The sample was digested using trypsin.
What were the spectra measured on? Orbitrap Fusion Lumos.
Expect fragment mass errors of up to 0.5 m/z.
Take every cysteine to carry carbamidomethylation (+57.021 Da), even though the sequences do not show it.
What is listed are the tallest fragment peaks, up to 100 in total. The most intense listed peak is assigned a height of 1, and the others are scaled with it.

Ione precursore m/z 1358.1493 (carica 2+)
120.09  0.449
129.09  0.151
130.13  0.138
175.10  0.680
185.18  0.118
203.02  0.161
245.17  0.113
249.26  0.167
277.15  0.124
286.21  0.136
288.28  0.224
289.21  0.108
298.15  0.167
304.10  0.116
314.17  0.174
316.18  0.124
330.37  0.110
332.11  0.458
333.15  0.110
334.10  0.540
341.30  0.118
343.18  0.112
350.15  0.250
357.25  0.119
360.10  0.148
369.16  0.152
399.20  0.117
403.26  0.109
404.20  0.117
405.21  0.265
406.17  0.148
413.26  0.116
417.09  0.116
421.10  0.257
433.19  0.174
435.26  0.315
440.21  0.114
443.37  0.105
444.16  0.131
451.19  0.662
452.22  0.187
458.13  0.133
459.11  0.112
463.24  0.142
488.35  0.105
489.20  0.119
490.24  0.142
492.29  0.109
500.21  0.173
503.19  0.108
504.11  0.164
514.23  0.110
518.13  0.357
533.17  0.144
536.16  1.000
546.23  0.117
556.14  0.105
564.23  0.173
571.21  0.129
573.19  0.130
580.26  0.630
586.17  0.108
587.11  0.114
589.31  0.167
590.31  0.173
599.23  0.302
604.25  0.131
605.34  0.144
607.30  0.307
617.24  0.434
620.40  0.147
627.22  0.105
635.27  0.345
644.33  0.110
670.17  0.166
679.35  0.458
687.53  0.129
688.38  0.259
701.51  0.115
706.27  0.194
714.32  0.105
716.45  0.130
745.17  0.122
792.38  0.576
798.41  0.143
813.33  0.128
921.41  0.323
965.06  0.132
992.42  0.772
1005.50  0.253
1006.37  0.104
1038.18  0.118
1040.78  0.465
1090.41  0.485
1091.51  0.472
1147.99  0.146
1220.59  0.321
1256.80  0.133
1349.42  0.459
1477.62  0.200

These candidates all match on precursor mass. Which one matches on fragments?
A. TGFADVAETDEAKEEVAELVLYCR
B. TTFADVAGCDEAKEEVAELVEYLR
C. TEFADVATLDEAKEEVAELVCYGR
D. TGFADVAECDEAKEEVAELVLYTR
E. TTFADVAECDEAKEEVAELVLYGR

(B)
b and y ions that find a matching peak: 2 for A, 25 for B, 2 for C, 3 for D and 13 for E.

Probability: 0.99
Peak identities:
F immonium 120.09
y1 or a2 175.10
b2 203.02
b3-H2O 332.11
b3 350.15
b4 421.10
y3-H2O 433.19
y3 451.19
y3 M+1 452.22
b5-H2O 518.13
b5 536.16
y4 580.26
b6-H2O 617.24
b6 635.27
y5 679.35
b7 706.27
y6 792.38
y7 921.41
y8 992.42
y17^2 1005.50
y18^2 1040.78
y19^2 1090.41
y20^2 1147.99
y10 1220.59
y12 or b14-H2O 1477.62